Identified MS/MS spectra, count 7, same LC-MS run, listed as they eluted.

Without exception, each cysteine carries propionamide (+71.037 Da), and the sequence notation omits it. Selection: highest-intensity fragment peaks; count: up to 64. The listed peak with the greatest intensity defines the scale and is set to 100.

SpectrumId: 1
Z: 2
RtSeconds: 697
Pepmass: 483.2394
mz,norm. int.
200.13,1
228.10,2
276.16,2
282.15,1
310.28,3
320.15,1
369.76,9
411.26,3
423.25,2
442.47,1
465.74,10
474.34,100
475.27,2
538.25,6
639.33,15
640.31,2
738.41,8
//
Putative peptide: QVVTDM[+15.9949]TR [0.99]
Explained intensity: 90%
Peak assignments: 200.13: a2, 276.16: y2, 310.28: b3-NH3, 369.76: y6++, 411.26: b4-NH3, 423.25: y3, 474.34: parent-H2O++, 538.25: y4, 639.33: y5, 640.31: y5 isotope, 738.41: y6

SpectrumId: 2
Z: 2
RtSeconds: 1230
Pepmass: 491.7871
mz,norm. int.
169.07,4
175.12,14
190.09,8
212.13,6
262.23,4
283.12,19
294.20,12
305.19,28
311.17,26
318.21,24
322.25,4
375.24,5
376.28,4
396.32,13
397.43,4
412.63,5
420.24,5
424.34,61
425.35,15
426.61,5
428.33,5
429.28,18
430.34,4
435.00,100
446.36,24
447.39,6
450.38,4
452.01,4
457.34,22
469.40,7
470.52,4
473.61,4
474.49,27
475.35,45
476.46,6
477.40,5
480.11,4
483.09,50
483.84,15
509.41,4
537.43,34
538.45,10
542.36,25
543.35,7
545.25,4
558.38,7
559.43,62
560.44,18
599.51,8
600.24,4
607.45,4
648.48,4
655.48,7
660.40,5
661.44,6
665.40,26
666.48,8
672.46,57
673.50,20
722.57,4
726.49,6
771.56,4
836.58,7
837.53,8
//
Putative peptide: GGPVIIQGNK [0.99]
Explained intensity: 68%
Peak assignments: 212.13: b3, 294.20: b4-NH3, 311.17: b4, 318.21: y3, 396.32: a5, 424.34: b5, 425.35: b5 isotope, 428.33: y4-H2O, 429.28: y4-NH3, 430.34: y4-NH3 isotope, 435.00: y8++, 446.36: y4, 447.39: y4 isotope, 483.09: parent-H2O++, 509.41: a6, 537.43: b6, 538.45: b6 isotope, 542.36: y5-NH3, 543.35: y5-NH3 isotope, 559.43: y5, 560.44: y5 isotope, 648.48: b7-NH3, 655.48: y6-NH3, 665.40: b7, 666.48: b7 isotope, 672.46: y6, 673.50: y6 isotope, 722.57: b8, 771.56: y7, 836.58: b9

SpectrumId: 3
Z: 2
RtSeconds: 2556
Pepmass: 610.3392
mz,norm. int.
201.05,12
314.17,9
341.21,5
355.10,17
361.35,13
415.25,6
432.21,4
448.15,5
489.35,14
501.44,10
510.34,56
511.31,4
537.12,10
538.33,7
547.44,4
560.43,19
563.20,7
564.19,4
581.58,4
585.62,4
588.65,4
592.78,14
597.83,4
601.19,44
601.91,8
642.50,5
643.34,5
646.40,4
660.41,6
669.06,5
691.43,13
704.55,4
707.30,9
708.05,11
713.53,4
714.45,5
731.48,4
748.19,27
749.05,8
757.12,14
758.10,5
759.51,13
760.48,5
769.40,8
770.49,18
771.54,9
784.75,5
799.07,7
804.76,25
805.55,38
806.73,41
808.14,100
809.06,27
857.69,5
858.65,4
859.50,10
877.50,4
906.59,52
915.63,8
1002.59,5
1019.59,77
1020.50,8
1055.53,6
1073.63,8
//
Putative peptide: TVITNMAQTLK [0.99]
Explained intensity: 47%
Peak assignments: 201.05: b2, 314.17: b3, 361.35: y3, 415.25: b4, 489.35: y4, 501.44: y9-H2O++ or a5, 510.34: y9++, 560.43: y5, 601.19: parent-H2O++, 642.50: b6-H2O, 660.41: b6, 691.43: y6, 713.53: b7-H2O, 714.45: b7-NH3, 731.48: b7, 805.55: y7, 859.50: b8, 906.59: y8, 1002.59: y9-NH3, 1019.59: y9, 1020.50: y9 isotope, 1055.53: b10-H2O, 1073.63: b10

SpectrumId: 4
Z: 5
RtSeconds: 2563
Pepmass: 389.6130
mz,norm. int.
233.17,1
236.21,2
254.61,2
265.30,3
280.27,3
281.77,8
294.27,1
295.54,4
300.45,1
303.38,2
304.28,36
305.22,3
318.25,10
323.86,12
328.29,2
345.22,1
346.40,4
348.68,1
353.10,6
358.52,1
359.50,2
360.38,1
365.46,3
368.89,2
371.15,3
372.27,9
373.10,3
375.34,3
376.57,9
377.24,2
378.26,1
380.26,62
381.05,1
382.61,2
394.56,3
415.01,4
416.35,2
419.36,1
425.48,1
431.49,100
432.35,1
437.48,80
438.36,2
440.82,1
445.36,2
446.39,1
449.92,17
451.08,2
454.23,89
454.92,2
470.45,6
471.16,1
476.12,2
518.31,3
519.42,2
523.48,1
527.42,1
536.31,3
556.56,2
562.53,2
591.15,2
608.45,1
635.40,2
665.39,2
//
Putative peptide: MKEFVEGSHAVAEIIKR [0.99]
Explained intensity: 20%
Peak assignments: 318.25: b5++, 371.15: b3-H2O, 372.27: b3-NH3, 373.10: b3-NH3 isotope, 437.48: y12+++, 454.92: b8++, 536.31: b4

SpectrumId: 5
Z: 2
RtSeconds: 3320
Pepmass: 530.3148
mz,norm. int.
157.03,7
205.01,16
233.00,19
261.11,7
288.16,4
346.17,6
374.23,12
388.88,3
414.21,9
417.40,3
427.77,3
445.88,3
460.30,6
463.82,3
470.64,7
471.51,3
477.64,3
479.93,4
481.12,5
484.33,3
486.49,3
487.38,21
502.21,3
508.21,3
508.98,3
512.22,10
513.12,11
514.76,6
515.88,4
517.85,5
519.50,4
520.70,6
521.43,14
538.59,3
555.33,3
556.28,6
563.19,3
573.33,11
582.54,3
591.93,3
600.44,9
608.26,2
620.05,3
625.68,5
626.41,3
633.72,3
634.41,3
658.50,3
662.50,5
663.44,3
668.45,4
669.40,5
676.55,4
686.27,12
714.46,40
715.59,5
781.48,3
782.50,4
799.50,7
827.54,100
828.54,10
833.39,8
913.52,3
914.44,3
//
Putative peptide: TMINILLNK [0.99]
Explained intensity: 67%
Peak assignments: 205.01: a2, 233.00: b2, 261.11: y2, 346.17: b3, 374.23: y3, 414.21: y7++, 460.30: b4, 487.38: y4, 521.43: parent-H2O++, 555.33: b5-H2O, 556.28: b5-NH3, 573.33: b5, 600.44: y5, 668.45: b6-H2O, 669.40: b6-NH3, 686.27: b6, 714.46: y6, 715.59: y6 isotope, 781.48: b7-H2O, 782.50: b7-NH3, 799.50: b7, 827.54: y7, 828.54: y7 isotope, 913.52: b8

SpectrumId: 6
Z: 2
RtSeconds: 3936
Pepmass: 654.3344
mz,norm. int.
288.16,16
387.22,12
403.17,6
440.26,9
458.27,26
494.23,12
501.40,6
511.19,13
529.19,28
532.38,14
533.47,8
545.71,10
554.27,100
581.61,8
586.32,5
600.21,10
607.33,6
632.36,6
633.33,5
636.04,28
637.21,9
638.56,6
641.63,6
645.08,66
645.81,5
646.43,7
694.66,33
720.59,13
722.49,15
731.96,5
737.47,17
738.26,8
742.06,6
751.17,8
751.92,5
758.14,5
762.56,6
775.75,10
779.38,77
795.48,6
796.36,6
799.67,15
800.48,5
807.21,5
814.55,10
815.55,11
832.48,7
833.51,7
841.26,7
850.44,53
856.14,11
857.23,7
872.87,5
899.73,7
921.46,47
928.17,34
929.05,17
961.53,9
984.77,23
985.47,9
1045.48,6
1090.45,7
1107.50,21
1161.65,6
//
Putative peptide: SLWAAGDLFEAK [0.99]
Explained intensity: 54%
Peak assignments: 387.22: b3, 440.26: b4-H2O, 458.27: b4, 494.23: y4, 501.40: a5, 511.19: b5-H2O, 529.19: b5, 554.27: y10++, 586.32: b6, 607.33: y5, 645.08: parent-H2O++, 722.49: y6, 779.38: y7, 814.55: b8, 832.48: y8-H2O, 850.44: y8, 921.46: y9, 961.53: b9, 1107.50: y10, 1161.65: b11

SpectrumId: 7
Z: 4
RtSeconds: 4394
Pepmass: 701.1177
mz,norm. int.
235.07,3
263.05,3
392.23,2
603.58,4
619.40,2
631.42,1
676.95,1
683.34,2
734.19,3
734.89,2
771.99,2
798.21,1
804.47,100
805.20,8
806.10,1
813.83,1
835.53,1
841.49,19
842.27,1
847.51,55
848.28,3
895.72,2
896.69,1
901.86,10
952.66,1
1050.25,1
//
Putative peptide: VYEPITPQEKENLLHDYLPFLSR [0.90]
Explained intensity: 76%
Peak assignments: 235.07: a2, 263.05: b2, 619.40: y5, 734.19: y18+++, 804.47: y20+++, 847.51: y21+++ or b21+++, 901.86: y22+++

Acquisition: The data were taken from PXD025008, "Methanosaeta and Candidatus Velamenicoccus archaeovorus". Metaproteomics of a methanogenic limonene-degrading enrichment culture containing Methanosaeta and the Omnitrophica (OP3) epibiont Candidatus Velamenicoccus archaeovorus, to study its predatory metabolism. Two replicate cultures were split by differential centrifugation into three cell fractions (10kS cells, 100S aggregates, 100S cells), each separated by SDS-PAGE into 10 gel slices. Conditions of this sample: run type: fraction series; organism: Methanosaeta and Candidatus Velamenicoccus archaeovorus (enrichment culture); material: cells; medium: methanogenic medium with limonene as carbon source; fraction: gel slice 10. The protein sample was treated with trypsin for digestion. For these measurements the instrument was LTQ Orbitrap Velos and fragmentation was done by CID. MS2 resolution: low (0.5 m/z tolerance).